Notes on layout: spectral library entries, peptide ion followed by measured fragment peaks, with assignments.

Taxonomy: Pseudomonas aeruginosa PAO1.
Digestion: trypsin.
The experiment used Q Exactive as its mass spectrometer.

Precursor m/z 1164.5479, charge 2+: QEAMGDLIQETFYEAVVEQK
230.112, 19% a2
240.099, 20% b2-H2O
241.082, 18% b2-NH3
257.160, 23% y2-H2O
258.108, 83% b2
258.145, 51% y2-NH3
275.172, 22% y2
284.123, 18%
304.095, 54% internal MGD
311.135, 21% b3-H2O
329.144, 100% b3
364.150, 17% internal YEA
367.162, 60%
375.134, 16% internal AMGD
386.203, 62% y3-H2O
404.212, 43% y3
406.206, 13%
443.154, 24% b4-NH3
471.196, 14%
503.283, 84% y4
602.348, 28% y5
615.207, 88% b6-NH3
673.384, 71% y6
728.297, 26% b7-NH3
745.319, 42% b7
749.585, 17%
1066.484, 19%
1112.564, 20% y9
1213.595, 22% y10
1342.656, 20% y11
1343.646, 21%
1453.688, 22% y12-NH3
1470.726, 74% y12
1471.704, 56%
1583.799, 50% y13
1584.773, 21%
1869.912, 23%
ID confidence: probable, 90%

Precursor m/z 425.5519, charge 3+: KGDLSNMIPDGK
155.082, 11%
157.133, 1%
158.092, 2%
166.115, 1%
167.081, 3%
171.149, 1%
173.128, 2%
175.119, 10%
183.150, 2%
185.092, 4% internal PD-CO
186.123, 6% b2
204.134, 69% y2
208.611, 9% y4++
213.087, 11% internal PD
214.155, 3%
233.164, 48%
240.170, 2%
249.099, 3%
261.159, 4%
262.140, 9%
270.108, 10% internal PDG
283.141, 3% b3-H2O
284.122, 2% b3-NH3
288.118, 4%
301.150, 12% b3
316.161, 3%
319.160, 22% y3
333.189, 7%
339.167, 2%
354.217, 2%
361.209, 7%
365.191, 2%
386.241, 2% a4
398.204, 14% y4-H2O
414.233, 4% b4
416.213, 85% y4
446.270, 7%
460.278, 3%
483.258, 3% b5-H2O
529.209, 2%
529.299, 7% y5
533.303, 7%
572.315, 8%
573.333, 10%
580.272, 4%
583.355, 16%
590.325, 100%
597.300, 2% b6-H2O
598.285, 19% b6-NH3
615.308, 25% b6
641.323, 25%
670.352, 9%
729.327, 9% b7-NH3
736.402, 3%
737.394, 33%
746.347, 25% b7
ID confidence: confident, 99%

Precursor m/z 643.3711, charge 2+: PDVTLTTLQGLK
157.096, 2%
157.134, 4%
173.128, 3% internal VT-CO
175.119, 12%
183.112, 3% internal VT-H2O
185.092, 27% a2
187.071, 3%
187.107, 3%
187.143, 5% internal TL-CO
194.677, 3%
200.139, 5%
201.121, 4% internal VT
213.087, 100% b2
213.106, 6%
215.139, 15% internal TL
228.134, 4%
232.140, 4%
256.091, 3%
274.102, 5%
284.161, 4% a3
298.176, 4%
299.172, 6% internal LQG
312.155, 31% b3
317.217, 16% y3
365.184, 4%
395.193, 14% b4-H2O
413.203, 12% b4
428.251, 5% y4-NH3
512.307, 4%
558.356, 4% y5
659.405, 15% y6
678.319, 15%
679.322, 17%
721.376, 5%
760.453, 40% y7
831.406, 12%
851.403, 5%
873.534, 21% y8
956.573, 5% y9-H2O
974.588, 32% y9
1073.657, 6% y10
1074.666, 7% y10 isotope
1188.674, 19% y11
ID confidence: confident, 99%

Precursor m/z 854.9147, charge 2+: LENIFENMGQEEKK
175.119, 6%
200.140, 26%
210.027, 9%
211.212, 7%
215.139, 12% a2
243.135, 37% b2
275.208, 10% y2
357.175, 78% b3
442.265, 14%
451.216, 8%
573.335, 10%
718.381, 12% y6
826.427, 16%
840.487, 54%
849.404, 11% y7
963.456, 29% y8
1092.494, 26% y9
1239.562, 100% y10
ID confidence: confident, 99%